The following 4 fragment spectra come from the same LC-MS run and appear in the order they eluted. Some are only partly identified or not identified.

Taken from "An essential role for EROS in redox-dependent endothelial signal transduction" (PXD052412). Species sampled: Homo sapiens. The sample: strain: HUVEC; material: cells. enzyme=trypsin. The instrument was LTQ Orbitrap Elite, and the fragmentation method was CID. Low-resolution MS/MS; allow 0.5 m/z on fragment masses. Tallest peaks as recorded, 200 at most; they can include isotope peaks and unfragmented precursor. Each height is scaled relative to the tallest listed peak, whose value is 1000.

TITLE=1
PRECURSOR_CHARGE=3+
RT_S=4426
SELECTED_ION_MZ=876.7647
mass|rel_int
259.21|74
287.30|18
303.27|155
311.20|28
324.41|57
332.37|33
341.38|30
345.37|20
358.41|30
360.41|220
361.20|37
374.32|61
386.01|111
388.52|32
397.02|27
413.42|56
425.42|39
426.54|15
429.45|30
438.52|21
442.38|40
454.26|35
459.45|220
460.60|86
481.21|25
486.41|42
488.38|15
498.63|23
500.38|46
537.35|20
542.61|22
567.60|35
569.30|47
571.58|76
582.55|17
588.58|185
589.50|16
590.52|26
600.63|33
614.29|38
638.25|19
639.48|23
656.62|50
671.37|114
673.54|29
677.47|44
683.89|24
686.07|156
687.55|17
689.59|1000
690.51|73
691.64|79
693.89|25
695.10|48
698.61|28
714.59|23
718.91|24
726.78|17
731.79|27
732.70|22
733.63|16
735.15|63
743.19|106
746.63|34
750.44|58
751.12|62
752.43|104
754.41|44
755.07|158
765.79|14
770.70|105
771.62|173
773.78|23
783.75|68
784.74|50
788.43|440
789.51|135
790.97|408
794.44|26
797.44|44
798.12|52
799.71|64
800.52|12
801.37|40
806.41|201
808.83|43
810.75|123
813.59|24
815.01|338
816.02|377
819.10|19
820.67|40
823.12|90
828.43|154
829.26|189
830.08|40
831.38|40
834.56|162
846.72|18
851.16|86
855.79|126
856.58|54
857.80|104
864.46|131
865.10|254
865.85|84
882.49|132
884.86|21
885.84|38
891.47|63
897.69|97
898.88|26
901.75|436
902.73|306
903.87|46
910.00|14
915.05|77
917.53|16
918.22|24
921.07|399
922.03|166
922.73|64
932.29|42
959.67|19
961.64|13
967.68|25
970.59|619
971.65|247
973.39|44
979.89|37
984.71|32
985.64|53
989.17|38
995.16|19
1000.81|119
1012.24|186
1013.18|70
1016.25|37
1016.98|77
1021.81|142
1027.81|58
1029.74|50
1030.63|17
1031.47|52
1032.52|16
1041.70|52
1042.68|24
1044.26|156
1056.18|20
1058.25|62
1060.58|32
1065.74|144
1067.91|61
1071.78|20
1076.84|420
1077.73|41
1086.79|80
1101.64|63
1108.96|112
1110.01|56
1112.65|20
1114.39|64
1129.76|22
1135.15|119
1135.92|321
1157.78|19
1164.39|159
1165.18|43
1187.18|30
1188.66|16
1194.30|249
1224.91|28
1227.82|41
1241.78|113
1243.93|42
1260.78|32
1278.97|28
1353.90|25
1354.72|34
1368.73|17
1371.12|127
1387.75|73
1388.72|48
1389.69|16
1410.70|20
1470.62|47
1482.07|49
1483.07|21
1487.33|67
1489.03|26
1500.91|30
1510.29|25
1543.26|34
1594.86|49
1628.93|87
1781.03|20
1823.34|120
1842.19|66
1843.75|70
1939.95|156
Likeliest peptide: GALN[Deamidated]GQGALNSQEEEEVIVTEVGQR
Estimated confidence: medium, 70%
Not ruled out: GALNGQGALN[Deamidated]SQEEEEVIVTEVGQR [very low, 15%]; GALNGQ[Deamidated]GALNSQEEEEVIVTEVGQR [very low, 10%]
Measured neutral mass: 2627.272 Da
Fragment ions, assuming the first:
303.27	y2
360.41	y3
459.45	y4
588.58	y5
689.59	y6
788.43	y7
901.75	y8
1000.81	y9
1129.76	y10
823.12	y14 2+
1044.26	y19 2+
1194.30	y22 2+
897.69	b10
984.71	b11
1112.65	b12
1241.78	b13
1628.93	b16
815.01	b16 2+
864.46	b17 2+
921.07	b18 2+
970.59	b19 2+
1135.15	b22 2+
1227.82	b24 2+
770.70	y7-H2O
771.62	y7-NH3
857.80	y15-H2O 2+
967.68	b11-NH3
855.79	b17-H2O 2+
1012.24	b20-H2O 2+
1076.84	b21-H2O 2+
460.60	y4 13C
589.50	y5 13C
690.51	y6 13C
789.51	y7 13C
898.88	b10 13C
902.73	y8 13C

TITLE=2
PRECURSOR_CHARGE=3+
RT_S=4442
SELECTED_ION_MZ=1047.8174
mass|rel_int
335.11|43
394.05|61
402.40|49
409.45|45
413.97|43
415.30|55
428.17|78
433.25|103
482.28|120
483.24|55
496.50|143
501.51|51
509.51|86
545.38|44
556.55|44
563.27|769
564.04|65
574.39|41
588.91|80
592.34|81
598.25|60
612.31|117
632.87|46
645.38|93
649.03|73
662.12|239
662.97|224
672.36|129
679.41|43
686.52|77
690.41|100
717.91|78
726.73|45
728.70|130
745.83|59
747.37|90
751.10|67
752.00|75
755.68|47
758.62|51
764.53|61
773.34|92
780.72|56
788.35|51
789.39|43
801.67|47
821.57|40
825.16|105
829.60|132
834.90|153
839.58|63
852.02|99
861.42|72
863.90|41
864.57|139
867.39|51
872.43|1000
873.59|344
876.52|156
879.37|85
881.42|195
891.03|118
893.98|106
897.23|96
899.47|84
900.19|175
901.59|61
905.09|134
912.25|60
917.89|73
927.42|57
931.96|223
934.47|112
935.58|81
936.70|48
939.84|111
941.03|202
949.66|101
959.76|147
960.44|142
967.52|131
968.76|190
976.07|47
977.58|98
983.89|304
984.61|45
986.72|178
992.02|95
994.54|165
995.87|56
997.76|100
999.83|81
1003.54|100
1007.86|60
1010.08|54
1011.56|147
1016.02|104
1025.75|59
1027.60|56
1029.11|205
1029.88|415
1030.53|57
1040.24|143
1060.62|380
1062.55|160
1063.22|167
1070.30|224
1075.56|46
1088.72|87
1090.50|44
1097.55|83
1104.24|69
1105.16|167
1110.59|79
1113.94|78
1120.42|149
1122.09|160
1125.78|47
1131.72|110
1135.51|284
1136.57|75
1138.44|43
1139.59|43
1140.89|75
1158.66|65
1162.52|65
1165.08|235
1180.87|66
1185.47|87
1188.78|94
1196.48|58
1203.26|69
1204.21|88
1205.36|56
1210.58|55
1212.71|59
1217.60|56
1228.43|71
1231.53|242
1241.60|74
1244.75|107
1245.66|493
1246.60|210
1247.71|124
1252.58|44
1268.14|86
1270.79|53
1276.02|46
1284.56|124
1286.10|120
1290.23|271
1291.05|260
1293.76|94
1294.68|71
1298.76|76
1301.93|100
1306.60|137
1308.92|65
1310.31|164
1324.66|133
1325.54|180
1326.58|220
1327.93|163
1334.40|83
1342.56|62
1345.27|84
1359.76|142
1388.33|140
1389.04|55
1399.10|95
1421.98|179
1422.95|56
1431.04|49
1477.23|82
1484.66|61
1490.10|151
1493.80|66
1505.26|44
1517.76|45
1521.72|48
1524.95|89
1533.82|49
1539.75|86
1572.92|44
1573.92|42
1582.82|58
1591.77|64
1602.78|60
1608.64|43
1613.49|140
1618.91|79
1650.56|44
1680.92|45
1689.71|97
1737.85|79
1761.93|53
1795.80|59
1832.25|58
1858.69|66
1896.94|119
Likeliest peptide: SQHVNGGVMN[Deamidated]GLEQSEEVGQGMPLVSEGDR
Estimated confidence: low, 50%
Not ruled out: SQHVN[Deamidated]GGVMNGLEQSEEVGQGMPLVSEGDR [very low, 30%]
Measured neutral mass: 3140.430 Da
Fragment ions, assuming the first:
563.27	y5
872.43	y8
1003.54	y9
1060.62	y10
1188.78	y11
1245.66	y12
1602.78	y15
1689.71	y16
1030.53	y19 2+
1324.66	b13
1539.75	b15
834.90	b16 2+
899.47	b17 2+
1896.94	b18
977.58	b19 2+
1070.30	b21 2+
1135.51	b22 2+
1290.23	b25 2+
1306.60	b13-H2O
1231.53	y23 2+ or b24-H2O 2+
873.59	y8 13C
1246.60	y12 13C

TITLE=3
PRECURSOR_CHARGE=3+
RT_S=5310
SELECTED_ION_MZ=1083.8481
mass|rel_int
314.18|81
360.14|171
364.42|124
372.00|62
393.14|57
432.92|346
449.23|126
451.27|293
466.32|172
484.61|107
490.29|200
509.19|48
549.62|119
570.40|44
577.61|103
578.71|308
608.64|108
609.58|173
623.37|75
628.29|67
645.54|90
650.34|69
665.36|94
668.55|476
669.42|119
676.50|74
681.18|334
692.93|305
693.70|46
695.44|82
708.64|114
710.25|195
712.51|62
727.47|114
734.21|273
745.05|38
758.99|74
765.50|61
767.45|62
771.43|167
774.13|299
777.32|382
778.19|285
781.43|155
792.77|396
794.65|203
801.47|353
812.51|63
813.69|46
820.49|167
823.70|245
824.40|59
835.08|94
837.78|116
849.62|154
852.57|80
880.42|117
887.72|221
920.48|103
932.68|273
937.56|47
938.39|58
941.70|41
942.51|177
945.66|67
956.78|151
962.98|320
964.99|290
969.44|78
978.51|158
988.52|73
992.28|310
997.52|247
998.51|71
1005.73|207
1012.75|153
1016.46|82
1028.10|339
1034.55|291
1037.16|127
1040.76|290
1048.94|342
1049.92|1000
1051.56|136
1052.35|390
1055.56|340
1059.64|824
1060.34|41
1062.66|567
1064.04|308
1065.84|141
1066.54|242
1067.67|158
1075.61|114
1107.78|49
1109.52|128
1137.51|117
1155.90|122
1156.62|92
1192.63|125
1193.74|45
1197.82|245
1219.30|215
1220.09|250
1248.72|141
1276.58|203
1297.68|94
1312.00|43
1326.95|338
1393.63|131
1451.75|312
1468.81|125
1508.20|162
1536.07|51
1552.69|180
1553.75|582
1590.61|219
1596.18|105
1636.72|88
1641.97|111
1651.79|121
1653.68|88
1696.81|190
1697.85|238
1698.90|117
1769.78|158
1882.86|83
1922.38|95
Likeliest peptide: M[Oxidation]GEDMHTIGFGIYEVPEELSGQTNIHLSK picked at isotope +1
Estimated confidence: low, 55%
Not ruled out: MGEDM[Oxidation]HTIGFGIYEVPEELSGQTNIHLSK picked at isotope +1 [very low, 30%]
Measured neutral mass: 3248.522 Da (M+1 peak)
Fragment ions, assuming the first:
812.51	y7
997.52	y9
1197.82	y11
1552.69	y14
777.32	y14 2+
1651.79	y15
449.23	b4
988.52	b9
1192.63	b11
1468.81	b13
1696.81	b15
1219.30	b22 2+
1451.75	b26 2+
1508.20	b27 2+
1066.54	y10-H2O
466.32	b8 2+ or y4-H2O
1326.95	b24 2+ or y12
998.51	y9 13C
1067.67	y10-H2O 13C
1193.74	b11 13C
1697.85	b15 13C

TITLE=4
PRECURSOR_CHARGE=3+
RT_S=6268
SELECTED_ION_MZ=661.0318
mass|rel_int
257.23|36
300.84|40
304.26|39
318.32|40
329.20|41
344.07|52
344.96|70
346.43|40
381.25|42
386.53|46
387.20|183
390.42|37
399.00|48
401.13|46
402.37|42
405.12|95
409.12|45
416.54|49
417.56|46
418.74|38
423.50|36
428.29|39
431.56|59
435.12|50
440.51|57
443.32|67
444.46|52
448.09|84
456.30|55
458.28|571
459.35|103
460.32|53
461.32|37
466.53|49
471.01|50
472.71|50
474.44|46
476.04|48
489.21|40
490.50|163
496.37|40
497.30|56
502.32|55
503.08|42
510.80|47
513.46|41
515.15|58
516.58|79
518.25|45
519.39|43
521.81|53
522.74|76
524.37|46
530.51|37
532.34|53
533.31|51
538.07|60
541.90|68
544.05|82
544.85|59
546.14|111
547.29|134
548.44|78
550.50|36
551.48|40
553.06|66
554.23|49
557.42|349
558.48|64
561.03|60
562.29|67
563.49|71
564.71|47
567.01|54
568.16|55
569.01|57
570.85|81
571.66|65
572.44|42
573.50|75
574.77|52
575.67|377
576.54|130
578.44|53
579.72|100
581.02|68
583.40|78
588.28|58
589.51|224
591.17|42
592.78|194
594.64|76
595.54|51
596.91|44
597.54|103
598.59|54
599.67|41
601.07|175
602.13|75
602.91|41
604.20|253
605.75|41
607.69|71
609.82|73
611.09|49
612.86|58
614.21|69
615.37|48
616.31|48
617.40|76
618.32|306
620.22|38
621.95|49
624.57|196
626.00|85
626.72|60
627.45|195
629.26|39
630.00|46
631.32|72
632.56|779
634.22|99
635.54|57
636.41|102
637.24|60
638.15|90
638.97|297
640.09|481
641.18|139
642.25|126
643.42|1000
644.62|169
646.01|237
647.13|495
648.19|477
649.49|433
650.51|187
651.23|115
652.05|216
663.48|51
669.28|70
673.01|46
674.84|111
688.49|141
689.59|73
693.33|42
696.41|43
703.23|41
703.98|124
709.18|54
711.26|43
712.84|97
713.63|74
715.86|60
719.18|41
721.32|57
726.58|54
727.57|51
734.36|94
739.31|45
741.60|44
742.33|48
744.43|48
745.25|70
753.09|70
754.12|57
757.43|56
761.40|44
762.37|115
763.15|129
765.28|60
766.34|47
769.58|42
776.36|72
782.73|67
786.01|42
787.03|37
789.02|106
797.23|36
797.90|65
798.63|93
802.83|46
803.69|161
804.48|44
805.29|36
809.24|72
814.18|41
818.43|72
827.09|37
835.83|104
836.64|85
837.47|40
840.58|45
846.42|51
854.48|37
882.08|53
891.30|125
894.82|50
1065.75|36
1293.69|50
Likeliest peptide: LSSLIHALDDLDMVAIVR
Estimated confidence: high, 99%
Not ruled out: none found
PTMs: none
Intensity explained: 16%
Measured neutral mass: 1980.074 Da
Fragment ions:
387.20	y3
458.28	y4
557.42	y5
688.49	y6
803.69	y7
734.36	y13 2+
891.30	y16 2+
651.23	b6
1293.69	b12
647.13	b12 2+
712.84	b13 2+
762.37	b14 2+
703.98	b13-H2O 2+
789.02	b15-H2O 2+
459.35	y4 13C
558.48	y5 13C
689.59	y6 13C